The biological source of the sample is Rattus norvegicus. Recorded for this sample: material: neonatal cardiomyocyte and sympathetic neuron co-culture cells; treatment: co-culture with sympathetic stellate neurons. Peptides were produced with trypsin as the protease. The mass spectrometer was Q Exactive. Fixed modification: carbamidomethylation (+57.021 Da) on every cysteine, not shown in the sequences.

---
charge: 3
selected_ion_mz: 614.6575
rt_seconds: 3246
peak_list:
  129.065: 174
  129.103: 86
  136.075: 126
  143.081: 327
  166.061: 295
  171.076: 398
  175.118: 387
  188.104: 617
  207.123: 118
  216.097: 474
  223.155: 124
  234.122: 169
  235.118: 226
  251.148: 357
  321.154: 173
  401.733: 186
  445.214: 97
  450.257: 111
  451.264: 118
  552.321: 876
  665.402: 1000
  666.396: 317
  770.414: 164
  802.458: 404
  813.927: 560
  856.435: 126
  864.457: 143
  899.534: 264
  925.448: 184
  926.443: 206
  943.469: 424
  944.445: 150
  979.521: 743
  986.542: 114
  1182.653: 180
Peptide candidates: {"NTSSNRPVSPHLTIYR": "99%"}
Formula: C79H128N26O25 | Precursor error: -2.0 ppm | Matched intensity: 72% | Backbone bonds with an ion: 11 of 15
Interpreted peaks:
* 136.075 = imm Y
* 175.118 = y1
* 188.104 = a2
* 207.123 = int. PH-CO
* 216.097 = b2
* 223.155 = int. HL-CO
* 235.118 = int. PH
* 251.148 = int. HL
* 321.154 = y2-NH3
* 401.733 = y6 2+
* 445.214 = int. SSNR
* 450.257 = y7 2+
* 451.264 = y3
* 552.321 = y4
* 665.402 = y5
* 770.414 = y13 2+
* 802.458 = y6
* 813.927 = y14 2+
* 856.435 = b8
* 864.457 = y15 2+
* 925.448 = b9-H2O
* 926.443 = b9-NH3
* 943.469 = b9
* 986.542 = y8
* 1182.653 = y10